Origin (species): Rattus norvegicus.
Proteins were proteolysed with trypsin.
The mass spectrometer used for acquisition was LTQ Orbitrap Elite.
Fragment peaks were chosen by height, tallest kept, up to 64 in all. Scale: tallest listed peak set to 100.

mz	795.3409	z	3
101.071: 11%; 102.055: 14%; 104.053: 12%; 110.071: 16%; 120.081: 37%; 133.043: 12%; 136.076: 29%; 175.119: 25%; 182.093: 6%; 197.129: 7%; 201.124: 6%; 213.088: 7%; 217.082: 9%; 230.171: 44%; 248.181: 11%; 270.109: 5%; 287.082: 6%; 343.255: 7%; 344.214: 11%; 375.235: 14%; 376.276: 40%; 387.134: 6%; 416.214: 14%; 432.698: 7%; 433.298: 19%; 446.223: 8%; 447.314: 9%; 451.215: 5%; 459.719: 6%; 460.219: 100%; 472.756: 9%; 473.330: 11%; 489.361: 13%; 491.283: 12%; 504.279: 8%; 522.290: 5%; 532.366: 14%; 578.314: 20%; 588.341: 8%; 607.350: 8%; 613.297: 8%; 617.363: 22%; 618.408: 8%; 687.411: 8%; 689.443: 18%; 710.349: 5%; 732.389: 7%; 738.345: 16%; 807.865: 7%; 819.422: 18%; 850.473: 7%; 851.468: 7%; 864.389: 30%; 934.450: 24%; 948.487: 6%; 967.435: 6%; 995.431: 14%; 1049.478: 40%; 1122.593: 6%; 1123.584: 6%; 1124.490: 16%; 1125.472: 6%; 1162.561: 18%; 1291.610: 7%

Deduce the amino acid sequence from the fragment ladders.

The precursor at m/z 795.3409, charge 3+, has a neutral mass of 2383.001 Da.

Reading from the C-terminal end, the y series starts at water plus a proton (19.018):
y1 175.119: +156.101 = R
y3 375.235: +200.116 = perhaps L/I + S, or T + V (order unknown)
y4 504.279: +129.044 = E
y5 617.363: +113.084 = L/I
y6 732.389: +115.026 = D
y7 819.422: +87.033 = S
y8 934.450: +115.028 = D
y9 1049.478: +115.028 = D
y10 1162.561: +113.083 = L/I
y11 1291.610: +129.049 = E
From the last y ion to the intact peptide (MH+): 1092.40 = an open gap

With a proton (1.007) as the starting point, the b ladder from the N-terminus reads:
b1 344.214: +343.207 = N with the terminal +229.16
b2 491.283: +147.069 = F
b3 578.314: +87.031 = S
b4 738.345: +160.031 = C(+57.02)

b 738.345 plus y 1291.610 differs from the neutral mass plus two protons by 355.06 = an open gap

Combined: [+229.1629]-NFSC[+57.0215][gap 355.06]ELDDSDLE[gap 200.116]R. These steps give only the mass of each gap. Any L could be I.

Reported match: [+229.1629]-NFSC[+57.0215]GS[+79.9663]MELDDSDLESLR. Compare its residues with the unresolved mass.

GS[+79.9663]M accounts for the 355.06 gap (calc. 355.060).
SL accounts for the 200.116 gap (calc. 200.116).
The peptide's calculated mass is 2382.991 Da.

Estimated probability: 99%
Fragment annotation: 102.06 Imm-E; 104.05 Imm-M; 120.08 Imm-F; 133.04 Imm-C(cam); 175.12 y1; 230.17 cleaved tag; 344.21 b1; 375.24 y3; 491.28 b2; 504.28 y4; 578.31 b3; 617.36 y5; 710.35 a4; 732.39 y6; 738.35 b4; 819.42 y7; 864.39 b6-H3PO4; 934.45 y8; 995.43 b7-H3PO4; 1049.48 y9; 1162.56 y10; 1291.61 y11